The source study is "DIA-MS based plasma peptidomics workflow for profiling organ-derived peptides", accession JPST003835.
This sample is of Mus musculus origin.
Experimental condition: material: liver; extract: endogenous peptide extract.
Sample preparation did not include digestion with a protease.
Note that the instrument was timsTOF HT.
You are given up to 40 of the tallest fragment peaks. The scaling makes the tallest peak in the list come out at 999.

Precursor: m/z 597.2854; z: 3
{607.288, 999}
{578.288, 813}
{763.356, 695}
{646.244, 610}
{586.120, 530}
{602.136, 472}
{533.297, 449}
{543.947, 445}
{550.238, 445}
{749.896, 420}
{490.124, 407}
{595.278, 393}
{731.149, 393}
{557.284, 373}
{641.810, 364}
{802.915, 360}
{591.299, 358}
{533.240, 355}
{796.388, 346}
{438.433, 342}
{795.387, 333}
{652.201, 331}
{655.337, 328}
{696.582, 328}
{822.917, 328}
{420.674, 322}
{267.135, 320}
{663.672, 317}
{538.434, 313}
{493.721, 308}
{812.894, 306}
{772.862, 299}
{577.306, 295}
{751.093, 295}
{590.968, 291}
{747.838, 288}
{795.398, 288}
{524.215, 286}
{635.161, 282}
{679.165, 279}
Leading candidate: SHYEEGPGKNLPFSVE
Certainty: low, 60%
Other candidates: something else (low, 40%)
Precursor neutral mass: 1788.834 Da
Peak annotations:
{607.288, 999} <?>
{578.288, 813} <y5>
{763.356, 695} <b14-H2O(2+)>
{646.244, 610} <b5>
{586.120, 530} <?>
{602.136, 472} <?>
{533.297, 449} <?>
{543.947, 445} <?>
{550.238, 445} <b10(2+)>
{749.896, 420} <?>
{490.124, 407} <?>
{595.278, 393} <?>
{731.149, 393} <?>
{557.284, 373} <?>
{641.810, 364} <?>
{802.915, 360} <?>
{591.299, 358} <?>
{533.240, 355} <?>
{796.388, 346} <?>
{438.433, 342} <?>
{795.387, 333} <?>
{652.201, 331} <?>
{655.337, 328} <?>
{696.582, 328} <?>
{822.917, 328} <?>
{420.674, 322} <?>
{267.135, 320} <?>
{663.672, 317} <?>
{538.434, 313} <?>
{493.721, 308} <?>
{812.894, 306} <b15-H2O(2+)>
{772.862, 299} <?>
{577.306, 295} <?>
{751.093, 295} <?>
{590.968, 291} <?>
{747.838, 288} <?>
{795.398, 288} <?>
{524.215, 286} <?>
{635.161, 282} <?>
{679.165, 279} <?>